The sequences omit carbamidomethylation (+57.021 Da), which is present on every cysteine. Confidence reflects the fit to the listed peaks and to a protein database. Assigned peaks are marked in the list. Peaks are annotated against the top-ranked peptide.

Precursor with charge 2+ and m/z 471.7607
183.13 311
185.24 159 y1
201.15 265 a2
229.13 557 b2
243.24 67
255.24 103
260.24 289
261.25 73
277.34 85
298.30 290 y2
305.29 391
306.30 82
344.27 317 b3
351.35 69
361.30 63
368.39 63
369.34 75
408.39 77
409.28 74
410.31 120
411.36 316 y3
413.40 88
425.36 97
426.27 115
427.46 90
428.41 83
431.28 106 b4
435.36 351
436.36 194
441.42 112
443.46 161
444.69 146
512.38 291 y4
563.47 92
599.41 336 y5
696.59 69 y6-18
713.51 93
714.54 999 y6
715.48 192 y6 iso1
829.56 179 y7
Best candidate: LDDSTLLR[Label:13C(6)15N(4)] (prob. 0.99)
PTMs: a heavy SILAC label on R8
Monoisotopic mass: 941.5057 Da
Cleavages seen: 7 of 7
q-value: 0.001
Order taken from the database: none

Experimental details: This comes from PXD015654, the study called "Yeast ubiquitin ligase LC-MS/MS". The sample was prepared from Saccharomyces cerevisiae. Sample details: material: cells; medium: synthetic complete medium (SILAC light/heavy); time: early logarithmic phase. Cleavage enzyme: trypsin. Note that the data were acquired on LTQ Orbitrap Velos with CID fragmentation. Expect fragment mass errors of up to 0.5 m/z.